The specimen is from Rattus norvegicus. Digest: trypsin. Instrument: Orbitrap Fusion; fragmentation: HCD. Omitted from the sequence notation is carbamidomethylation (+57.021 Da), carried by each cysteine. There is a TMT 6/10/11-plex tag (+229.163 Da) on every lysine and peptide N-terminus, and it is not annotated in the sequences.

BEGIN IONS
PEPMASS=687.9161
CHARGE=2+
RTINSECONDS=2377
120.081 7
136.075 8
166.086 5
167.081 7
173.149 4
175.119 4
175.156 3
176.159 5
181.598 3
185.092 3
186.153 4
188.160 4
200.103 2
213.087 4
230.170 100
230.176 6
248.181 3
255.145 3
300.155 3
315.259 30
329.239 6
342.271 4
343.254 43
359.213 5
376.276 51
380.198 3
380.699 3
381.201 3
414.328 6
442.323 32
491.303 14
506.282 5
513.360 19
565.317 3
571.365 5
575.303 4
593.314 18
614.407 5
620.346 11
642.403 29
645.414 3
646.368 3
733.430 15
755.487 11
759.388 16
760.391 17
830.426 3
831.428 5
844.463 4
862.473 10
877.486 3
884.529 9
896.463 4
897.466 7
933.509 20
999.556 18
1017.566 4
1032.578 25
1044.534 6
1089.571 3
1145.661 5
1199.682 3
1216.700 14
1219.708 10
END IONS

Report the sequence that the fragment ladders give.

The neutral mass of the precursor (m/z 687.9161, 2+) is 1373.818 Da.

y fragments, read from the C-terminus, starting with one water and one proton (19.018):
y1 376.276: +357.258 = K(+229.16)
y2 491.303: +115.027 = D
y3 620.346: +129.043 = E
y4 733.430: +113.084 = L/I
y5 862.473: +129.043 = E
y6 933.509: +71.036 = A
y7 1032.578: +99.069 = V
Delta mass, final y ion to intact peptide (MH+): 342.25 = L/I with the terminal +229.16

b-ion ladder, read starting at the N-terminus, from a single proton (1.007):
b1 343.254: +342.247 = L/I with the terminal +229.16
b2 442.323: +99.069 = V
b3 513.360: +71.037 = A
b4 642.403: +129.043 = E
b5 755.487: +113.084 = L/I
b6 884.529: +129.042 = E
b7 999.556: +115.027 = D
MH+ less water exceeds the last b ion by 357.26, corresponding to K(+229.16)

The peptide IVAELEDK is the match, with a theoretical mass of 1373.817 Da. Telling L from I takes more than these masses.

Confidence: 0.99
Annotated peaks: [(230.17, "cleaved tag"), (300.16, "int. VAE"), (315.26, "a1"), (343.25, "b1"), (376.28, "y1"), (414.33, "a2"), (442.32, "b2"), (491.30, "y2"), (513.36, "b3"), (614.41, "a4"), (620.35, "y3"), (642.40, "b4"), (733.43, "y4"), (755.49, "b5"), (844.46, "y5-H2O"), (862.47, "y5"), (884.53, "b6"), (933.51, "y6"), (999.56, "b7"), (1032.58, "y7")]